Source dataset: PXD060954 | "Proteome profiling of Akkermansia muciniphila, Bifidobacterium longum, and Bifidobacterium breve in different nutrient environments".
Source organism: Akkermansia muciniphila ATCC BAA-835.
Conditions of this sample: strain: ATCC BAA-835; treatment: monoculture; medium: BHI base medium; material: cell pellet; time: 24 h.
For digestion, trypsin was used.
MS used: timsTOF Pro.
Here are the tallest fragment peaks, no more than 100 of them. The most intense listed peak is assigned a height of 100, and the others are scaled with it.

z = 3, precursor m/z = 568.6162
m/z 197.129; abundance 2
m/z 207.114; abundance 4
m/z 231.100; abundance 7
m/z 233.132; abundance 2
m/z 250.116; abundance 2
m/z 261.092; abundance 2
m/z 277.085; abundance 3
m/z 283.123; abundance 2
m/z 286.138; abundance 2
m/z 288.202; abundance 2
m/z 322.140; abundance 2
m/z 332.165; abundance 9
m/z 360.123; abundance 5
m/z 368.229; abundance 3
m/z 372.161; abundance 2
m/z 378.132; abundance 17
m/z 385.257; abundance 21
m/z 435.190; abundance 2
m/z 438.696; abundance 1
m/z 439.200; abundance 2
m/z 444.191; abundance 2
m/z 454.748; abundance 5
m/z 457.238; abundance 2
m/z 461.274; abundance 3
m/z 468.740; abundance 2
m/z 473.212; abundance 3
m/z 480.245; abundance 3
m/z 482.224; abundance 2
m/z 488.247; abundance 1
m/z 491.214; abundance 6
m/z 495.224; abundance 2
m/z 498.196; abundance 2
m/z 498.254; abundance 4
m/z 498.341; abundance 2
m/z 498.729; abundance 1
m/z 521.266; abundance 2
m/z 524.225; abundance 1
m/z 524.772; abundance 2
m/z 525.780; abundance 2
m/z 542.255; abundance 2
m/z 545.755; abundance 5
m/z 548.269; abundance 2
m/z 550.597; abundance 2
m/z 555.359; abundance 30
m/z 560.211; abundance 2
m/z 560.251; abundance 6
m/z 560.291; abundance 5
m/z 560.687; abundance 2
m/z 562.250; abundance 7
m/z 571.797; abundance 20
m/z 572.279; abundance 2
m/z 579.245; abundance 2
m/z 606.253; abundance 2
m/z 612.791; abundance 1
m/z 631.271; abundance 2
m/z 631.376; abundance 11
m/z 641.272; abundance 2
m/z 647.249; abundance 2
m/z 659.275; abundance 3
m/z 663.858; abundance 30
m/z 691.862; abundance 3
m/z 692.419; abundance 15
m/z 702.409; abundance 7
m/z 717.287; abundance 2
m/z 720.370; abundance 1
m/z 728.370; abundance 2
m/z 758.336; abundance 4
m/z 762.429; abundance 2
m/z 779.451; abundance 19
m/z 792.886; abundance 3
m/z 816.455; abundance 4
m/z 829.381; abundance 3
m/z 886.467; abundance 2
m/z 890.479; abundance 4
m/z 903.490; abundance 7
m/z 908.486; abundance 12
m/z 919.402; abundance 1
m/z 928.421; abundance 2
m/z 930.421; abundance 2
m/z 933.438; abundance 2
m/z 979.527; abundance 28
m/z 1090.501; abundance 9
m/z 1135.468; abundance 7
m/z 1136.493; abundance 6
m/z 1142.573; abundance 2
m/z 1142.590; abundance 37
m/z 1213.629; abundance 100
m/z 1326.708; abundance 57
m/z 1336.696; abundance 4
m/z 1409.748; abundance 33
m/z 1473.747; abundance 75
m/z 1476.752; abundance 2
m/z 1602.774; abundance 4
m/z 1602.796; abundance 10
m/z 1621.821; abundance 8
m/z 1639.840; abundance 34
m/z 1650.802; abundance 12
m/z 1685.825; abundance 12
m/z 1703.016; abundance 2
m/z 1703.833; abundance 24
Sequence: TEM(+15.99)IAYAESHGIPIR
Posterior probability: 0.99
Other candidates: none found
Modified residues: oxidation on M3
Chemical formula: C74H118N20O24S
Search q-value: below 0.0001
Taxon: Akkermansia muciniphila
Observed mass: 1702.827 Da
Order taken from the database: I14-R15
Peaks accounted for: y2 = 288.202; y3 = 385.257; y4 = 498.341; y5 = 555.359; y6 = 692.419; y7 = 779.451; y8 = 908.486; y8 2+ = 454.748; y9 = 979.527; y10 = 1142.590; y10 2+ = 571.797; y11 = 1213.629; y12 = 1326.708; y12 2+ = 663.858; y13 = 1473.747; y14 = 1602.796; b2 = 231.100; b3 = 378.132; b4 = 491.214; b5 = 562.250; y3-NH3 = 368.229; y7-NH3 = 762.429; y8-H2O = 890.479; y13-CH4SO = 1409.748; y13-H2O 2+ = 728.370; y14-H2O 2+ = 792.886; b3-H2O = 360.123; b5-CH4SO = 498.254; prec = 1703.833; int EM(+15.99) = 277.085; int M(+15.99)IA = 332.165; int M(+15.99)IAY = 495.224
Probable second peptide in the scan: SFSNAGLSIGGK, charge 2, m/z 569.30; its peaks: b3 = 322.140; y7 = 631.376; y8 = 702.409; y9 = 816.455; y10 = 903.490